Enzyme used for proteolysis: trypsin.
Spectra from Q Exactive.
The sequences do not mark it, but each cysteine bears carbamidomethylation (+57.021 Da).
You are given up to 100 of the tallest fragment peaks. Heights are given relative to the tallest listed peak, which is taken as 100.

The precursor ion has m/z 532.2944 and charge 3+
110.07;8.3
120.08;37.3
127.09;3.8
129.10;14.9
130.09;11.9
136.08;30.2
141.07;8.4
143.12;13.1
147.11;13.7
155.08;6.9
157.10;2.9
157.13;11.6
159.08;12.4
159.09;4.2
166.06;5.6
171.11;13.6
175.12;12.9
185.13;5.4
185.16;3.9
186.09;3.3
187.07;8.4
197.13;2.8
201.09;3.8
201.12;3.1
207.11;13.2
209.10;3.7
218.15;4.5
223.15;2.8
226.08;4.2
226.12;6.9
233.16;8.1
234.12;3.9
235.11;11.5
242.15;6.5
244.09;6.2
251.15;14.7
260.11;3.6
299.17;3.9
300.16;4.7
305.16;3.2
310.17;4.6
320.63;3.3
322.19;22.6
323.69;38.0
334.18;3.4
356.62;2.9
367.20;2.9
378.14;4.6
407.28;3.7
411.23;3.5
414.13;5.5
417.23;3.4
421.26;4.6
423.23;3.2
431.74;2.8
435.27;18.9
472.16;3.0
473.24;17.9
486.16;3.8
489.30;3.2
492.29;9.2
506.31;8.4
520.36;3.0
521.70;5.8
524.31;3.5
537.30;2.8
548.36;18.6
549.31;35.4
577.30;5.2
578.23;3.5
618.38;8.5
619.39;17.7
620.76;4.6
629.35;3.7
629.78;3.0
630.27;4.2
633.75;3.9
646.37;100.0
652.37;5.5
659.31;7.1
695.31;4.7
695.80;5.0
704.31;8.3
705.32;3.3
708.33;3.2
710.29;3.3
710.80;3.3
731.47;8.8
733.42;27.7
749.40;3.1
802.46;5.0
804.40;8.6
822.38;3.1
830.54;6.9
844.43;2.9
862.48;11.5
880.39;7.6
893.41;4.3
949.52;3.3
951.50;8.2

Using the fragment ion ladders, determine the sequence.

The precursor m/z of 532.2944 at charge 3+ translates to a neutral mass of 1593.861 Da.

For the y series, read from the C-terminus and start from water plus a proton (19.018):
y1 175.12: +156.10 = R
y3 421.26: +246.14 = possibly F + V (order not shown)
y4 492.29: +71.03 = A
y5 549.31: +57.02 = G
y6 646.37: +97.06 = P
Between the last y ion and the whole peptide (MH+): 948.50 = a gap, left open

b ions: N-terminus first, starting mass one proton (1.007):
b2 251.15: +250.14 = possibly H + L/I (order not shown)
b3 322.19: +71.04 = A
b4 435.27: +113.08 = L/I
b5 548.36: +113.09 = L/I
b6 619.39: +71.03 = A
b8 862.48: +243.09 = possibly D + Q, or E + N, or G + W (order not shown)
b9 949.52: +87.04 = S

Sequence with mass gaps: [250.14]ALLA[243.09]SPGA[246.14]R. Read L as L or I.

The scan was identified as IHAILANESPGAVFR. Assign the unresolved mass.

IH weighs 250.143, for the gap of 250.14.
NE weighs 243.086, for the gap of 243.09.
VF weighs 246.137, for the gap of 246.14.
The whole peptide comes to 1593.863 Da, against 1593.861 measured.

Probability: 0.99
Matched peaks: 110.07 -> immonium H, 120.08 -> immonium F, 127.09 -> internal PG-CO, 143.12 -> internal AV-CO, 155.08 -> internal PG, 157.13 -> internal AI-CO, 171.11 -> internal AV, 175.12 -> y1, 185.13 -> internal AI, 186.09 -> internal AN, 209.10 -> internal HA, 223.15 -> a2, 226.08 -> internal NE-H2O, 226.12 -> internal PGA, 244.09 -> internal NE, 251.15 -> b2, 299.17 -> internal LAN, 305.16 -> y2-NH3, 322.19 -> b3, 323.69 -> y6 2+, 367.20 -> y7 2+, 407.28 -> a4, 421.26 -> y3, 423.23 -> b8-NH3 2+, 431.74 -> b8 2+, 435.27 -> b4, 492.29 -> y4, 520.36 -> a5, 548.36 -> b5, 549.31 -> y5, 619.39 -> b6, 629.35 -> y6-NH3, 646.37 -> y6, 844.43 -> y8-H2O, 862.48 -> b8, 949.52 -> b9